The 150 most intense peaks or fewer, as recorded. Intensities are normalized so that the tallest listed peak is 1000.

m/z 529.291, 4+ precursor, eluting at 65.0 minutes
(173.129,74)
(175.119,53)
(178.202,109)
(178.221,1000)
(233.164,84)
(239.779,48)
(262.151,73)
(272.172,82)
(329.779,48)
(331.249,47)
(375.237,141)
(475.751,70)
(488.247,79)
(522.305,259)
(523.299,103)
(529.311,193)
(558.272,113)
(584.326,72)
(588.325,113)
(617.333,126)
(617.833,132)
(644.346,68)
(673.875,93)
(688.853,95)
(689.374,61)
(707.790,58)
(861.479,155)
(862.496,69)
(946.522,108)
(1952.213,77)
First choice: DKWQPLLSTVTGVHK[GG]YK (highly likely, 85%)
Mods: a diglycine remnant of ubiquitin on K15
Calculated mass: 2113.1320 Da
Explained intensity: 21%
Precursor neutral mass: 2113.135 Da
Order not fixed by the main ion series: D1-Q4, P5-L6, S8-T9, T11-V13, H14-K17
Fragment ions:
617.833,y10++ isotope
617.333,y10++
558.272,b4+
946.522,y7+
523.299,y8++
673.875,y11++
475.751,b8-H2O++
689.374,y4+

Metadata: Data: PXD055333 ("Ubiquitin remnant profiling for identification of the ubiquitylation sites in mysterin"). Organism: Homo sapiens. Recorded for this sample: strain: HEK293T; material: cells; extract: K-ε-GG ubiquitin remnant peptide enrichment. The digest was prepared with trypsin. Measured on Orbitrap Fusion Lumos (HCD).